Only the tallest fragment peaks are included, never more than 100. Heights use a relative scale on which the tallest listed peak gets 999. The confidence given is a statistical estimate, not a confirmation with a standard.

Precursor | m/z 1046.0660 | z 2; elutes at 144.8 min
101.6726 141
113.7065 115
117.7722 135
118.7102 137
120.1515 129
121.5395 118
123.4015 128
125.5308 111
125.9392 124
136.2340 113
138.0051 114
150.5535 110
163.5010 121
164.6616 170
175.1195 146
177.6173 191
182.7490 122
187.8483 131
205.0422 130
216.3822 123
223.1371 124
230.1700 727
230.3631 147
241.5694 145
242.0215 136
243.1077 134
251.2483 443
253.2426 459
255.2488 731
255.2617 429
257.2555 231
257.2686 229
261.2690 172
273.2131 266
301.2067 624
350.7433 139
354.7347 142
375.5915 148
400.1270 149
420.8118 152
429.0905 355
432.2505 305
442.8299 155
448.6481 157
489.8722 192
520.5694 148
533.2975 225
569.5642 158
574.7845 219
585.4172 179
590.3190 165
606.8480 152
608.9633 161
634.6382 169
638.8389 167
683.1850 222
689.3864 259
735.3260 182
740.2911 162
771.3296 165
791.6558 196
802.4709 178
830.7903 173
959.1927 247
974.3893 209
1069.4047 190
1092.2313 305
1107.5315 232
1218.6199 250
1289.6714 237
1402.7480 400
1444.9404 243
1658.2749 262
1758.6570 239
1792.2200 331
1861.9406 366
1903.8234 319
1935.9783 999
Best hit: [+229.1629]-AMTGVLSQLGAQC[+57.0215]VIASR (0.90)
Modifications: a TMT 6/10/11-plex tag on the N-terminus and carbamidomethylation on C13
Chemical formula: C85[13C]4H156N25[15N]O27S2
Theoretical neutral mass: 2090.1179 Da
Intensity explained: 20%
Taxon: Cyprinodon variegatus
Residues whose order the peaks leave open: S7-S17
Peak labels:
| m/z | ion |
|---|---|
| 175.1195 | y1 |
| 1289.6714 | y12 |
| 1402.7480 | y13 |
| 301.2067 | b1 |
| 432.2505 | b2 |
| 533.2975 | b3 |
| 590.3190 | b4 |
| 689.3864 | b5 |
| 802.4709 | b6 |
| 273.2131 | a1 |
| 230.1700 | tag ion |

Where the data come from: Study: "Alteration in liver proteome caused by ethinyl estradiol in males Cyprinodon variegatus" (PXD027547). Sample species: Cyprinodon variegatus. Sample details: run type: fraction series; material: liver; sex: male; TMT mix: 5 ethinyl estradiol 100 ng/L pools and 5 solvent control (DMSO) pools; time: 7 days exposure. Protease used: trypsin. The mass spectrometer used for acquisition was LTQ Orbitrap Elite.